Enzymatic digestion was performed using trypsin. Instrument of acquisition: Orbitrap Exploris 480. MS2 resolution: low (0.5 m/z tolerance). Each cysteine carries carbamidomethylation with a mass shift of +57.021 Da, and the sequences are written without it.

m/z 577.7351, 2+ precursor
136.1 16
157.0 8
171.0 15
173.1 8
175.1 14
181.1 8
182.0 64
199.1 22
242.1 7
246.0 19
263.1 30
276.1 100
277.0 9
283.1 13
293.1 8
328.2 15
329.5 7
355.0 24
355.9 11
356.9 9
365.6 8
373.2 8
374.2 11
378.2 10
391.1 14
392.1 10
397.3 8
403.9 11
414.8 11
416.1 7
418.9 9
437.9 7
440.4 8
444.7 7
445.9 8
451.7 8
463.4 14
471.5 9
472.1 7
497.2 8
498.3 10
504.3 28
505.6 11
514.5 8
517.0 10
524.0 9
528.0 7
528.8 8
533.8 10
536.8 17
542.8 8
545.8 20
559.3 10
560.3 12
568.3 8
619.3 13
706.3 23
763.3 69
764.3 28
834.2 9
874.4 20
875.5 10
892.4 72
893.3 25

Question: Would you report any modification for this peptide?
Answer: Yes. Mods: oxidation on M2.

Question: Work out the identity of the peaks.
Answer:
y1-H2O	157.0
y1	175.1
b2	263.1
y2	276.1
y3	391.1
b3	392.1
y4	504.3
y5	619.3
y6	706.3
y7	763.3
y8-H2O	874.4
y8-H2O isotope	875.5
y8	892.4
y8 isotope	893.3

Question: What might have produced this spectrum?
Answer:
#1 DM[Oxidation]EGSDLDTR	0.99

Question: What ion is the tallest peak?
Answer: The peak at m/z 276.1 belongs to y2, i.e. the last 2 residues (TR), charge 1+.

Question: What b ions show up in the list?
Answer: b2 and b3.